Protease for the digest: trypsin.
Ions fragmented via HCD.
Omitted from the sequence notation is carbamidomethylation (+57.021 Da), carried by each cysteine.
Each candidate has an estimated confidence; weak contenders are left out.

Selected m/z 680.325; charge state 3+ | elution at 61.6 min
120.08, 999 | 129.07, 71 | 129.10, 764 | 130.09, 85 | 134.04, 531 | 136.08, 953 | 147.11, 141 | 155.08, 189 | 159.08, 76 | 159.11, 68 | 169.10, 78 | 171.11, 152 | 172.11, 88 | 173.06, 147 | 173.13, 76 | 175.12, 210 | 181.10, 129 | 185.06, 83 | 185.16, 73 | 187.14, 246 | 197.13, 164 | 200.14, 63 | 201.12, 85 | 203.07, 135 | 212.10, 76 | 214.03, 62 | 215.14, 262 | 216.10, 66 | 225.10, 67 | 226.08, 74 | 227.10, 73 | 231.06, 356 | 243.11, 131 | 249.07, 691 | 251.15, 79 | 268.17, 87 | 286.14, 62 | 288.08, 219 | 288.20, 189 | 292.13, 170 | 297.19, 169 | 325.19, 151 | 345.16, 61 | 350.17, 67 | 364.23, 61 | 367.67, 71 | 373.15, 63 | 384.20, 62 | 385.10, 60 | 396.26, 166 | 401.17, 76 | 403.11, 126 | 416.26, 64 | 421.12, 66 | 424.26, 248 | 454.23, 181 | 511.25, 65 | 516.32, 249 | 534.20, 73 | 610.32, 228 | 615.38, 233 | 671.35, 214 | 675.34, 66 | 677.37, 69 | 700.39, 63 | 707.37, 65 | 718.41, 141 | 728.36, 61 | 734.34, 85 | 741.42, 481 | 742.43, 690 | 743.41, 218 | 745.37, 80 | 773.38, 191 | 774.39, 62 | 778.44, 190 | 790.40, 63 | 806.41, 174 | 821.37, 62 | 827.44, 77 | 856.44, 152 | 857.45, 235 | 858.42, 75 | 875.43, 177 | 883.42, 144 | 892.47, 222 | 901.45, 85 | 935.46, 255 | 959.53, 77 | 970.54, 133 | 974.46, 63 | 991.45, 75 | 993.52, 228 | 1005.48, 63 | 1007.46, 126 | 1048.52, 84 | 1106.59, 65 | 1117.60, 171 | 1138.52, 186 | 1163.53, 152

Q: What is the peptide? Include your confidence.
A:
- VGPGLGEYQFDKLTLGDDD (99%)

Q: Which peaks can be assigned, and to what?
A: 120.08 (F immonium), 129.10 (a2), 134.04 (y1), 136.08 (Y immonium), 212.10 (internal GPG), 231.06 (y2-H2O), 249.07 (y2), 268.17 (internal PGL), 286.14 (internal LGD), 288.08 (internal GDD), 325.19 (internal GPGL), 396.26 (a5), 401.17 (internal LGDD), 403.11 (y4-H2O), 421.12 (y4), 424.26 (b5), 454.23 (internal PGLGE), 534.20 (y5), 610.32 (b7), 773.38 (b8), 858.42 (y8-H2O), 883.42 (b9-H2O), 901.45 (b9), 991.45 (y9), 1048.52 (b10), 1138.52 (y10), 1163.53 (b11)

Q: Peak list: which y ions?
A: y1, y2, y4, y5, y9 and y10.

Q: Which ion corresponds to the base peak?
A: m/z 120.08 = F immonium; the immonium ion of phenylalanine.